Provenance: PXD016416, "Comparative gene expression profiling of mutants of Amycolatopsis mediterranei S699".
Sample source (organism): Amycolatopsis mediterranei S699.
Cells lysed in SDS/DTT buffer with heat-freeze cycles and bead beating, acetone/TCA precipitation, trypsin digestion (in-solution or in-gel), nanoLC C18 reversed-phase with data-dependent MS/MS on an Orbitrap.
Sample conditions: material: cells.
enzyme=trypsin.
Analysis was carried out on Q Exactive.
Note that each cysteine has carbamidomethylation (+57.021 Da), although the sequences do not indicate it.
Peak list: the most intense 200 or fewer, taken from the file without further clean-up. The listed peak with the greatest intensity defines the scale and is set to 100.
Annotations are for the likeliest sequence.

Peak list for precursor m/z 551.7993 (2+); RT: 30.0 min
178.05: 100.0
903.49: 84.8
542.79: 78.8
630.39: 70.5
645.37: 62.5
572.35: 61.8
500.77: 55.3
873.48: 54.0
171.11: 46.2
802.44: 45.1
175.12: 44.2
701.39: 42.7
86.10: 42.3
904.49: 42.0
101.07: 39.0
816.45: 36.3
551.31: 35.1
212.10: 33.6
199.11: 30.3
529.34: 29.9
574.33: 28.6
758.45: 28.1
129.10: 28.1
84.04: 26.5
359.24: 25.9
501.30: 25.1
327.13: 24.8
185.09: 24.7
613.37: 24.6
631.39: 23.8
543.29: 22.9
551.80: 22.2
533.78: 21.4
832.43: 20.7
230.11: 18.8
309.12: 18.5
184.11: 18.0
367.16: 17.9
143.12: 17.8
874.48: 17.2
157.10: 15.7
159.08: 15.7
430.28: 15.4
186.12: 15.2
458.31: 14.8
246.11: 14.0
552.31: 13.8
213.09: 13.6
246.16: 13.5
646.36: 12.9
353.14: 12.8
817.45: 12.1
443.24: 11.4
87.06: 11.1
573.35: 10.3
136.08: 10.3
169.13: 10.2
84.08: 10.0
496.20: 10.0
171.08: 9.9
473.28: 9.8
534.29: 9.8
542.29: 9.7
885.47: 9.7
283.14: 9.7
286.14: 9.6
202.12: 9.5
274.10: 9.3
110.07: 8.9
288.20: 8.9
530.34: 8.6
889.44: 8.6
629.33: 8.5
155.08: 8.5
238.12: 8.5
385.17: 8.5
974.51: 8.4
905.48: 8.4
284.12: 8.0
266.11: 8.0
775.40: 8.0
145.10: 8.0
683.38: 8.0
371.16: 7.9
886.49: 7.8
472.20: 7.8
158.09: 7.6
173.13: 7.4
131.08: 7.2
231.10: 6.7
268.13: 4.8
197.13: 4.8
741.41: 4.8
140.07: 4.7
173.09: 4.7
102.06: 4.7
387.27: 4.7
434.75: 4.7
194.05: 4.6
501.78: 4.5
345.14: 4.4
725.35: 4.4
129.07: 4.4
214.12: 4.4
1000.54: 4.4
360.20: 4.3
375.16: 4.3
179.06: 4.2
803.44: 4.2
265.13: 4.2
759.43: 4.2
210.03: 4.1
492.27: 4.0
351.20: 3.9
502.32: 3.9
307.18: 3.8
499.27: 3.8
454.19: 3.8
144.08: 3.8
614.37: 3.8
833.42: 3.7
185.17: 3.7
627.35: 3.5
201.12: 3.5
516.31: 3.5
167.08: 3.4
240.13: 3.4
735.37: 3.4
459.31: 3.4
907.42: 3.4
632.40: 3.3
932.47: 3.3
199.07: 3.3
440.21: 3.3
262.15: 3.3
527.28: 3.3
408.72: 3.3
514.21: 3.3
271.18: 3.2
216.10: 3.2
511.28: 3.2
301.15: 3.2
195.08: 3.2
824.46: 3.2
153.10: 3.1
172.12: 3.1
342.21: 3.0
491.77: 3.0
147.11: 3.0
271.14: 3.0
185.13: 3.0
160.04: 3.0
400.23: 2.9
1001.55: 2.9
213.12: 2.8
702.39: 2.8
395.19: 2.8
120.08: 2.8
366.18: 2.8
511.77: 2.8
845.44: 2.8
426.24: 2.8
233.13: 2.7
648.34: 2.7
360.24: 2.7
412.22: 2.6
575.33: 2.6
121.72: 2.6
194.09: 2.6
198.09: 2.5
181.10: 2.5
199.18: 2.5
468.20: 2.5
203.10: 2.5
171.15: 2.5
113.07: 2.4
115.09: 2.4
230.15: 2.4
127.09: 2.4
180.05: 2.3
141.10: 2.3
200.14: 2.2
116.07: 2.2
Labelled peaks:
175.12: y1
288.20: y2
359.24: y3
430.28: y4
572.35: y6
701.39: y7
351.20: y7^2
802.44: y8
873.48: y9
230.11: b2
301.15: b3
158.09: y1-NH3
271.18: y2-NH3
342.21: y3-NH3
683.38: y7-H2O
212.10: b2-H2O
213.09: b2-NH3
283.14: b3-H2O
284.12: b3-NH3
385.17: b4-NH3
514.21: b5-NH3
101.07: a1
202.12: a2
542.79: parent-H2O^2
214.12: internal AAA
84.04: imm E-H2O
86.10: imm L/I
102.06: imm E
360.24: y3+i
543.29: parent-H2O^2+i
702.39: y7+i
803.44: y8+i
874.48: y9+i
Peptide call: QTATEAAAALR
How sure: 99%
Runners-up: none close
Mods: none; Share of listed intensity explained: 29%; Cleavages seen: 8 of 10; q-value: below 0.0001; Protein match: Uncharacterized protein (RAM_32205, A0A9R0P2B5); Position in protein: 233-243; Neutral mass: 1101.584 Da; Stretches of unproven order: Q1-T2
Looks chimeric with: ESQIATLNAR/2 at m/z 551.80, with y2 246.16, b3 345.14, y3 360.20, y4 473.28, y5 574.33, y6 645.37, y7 758.45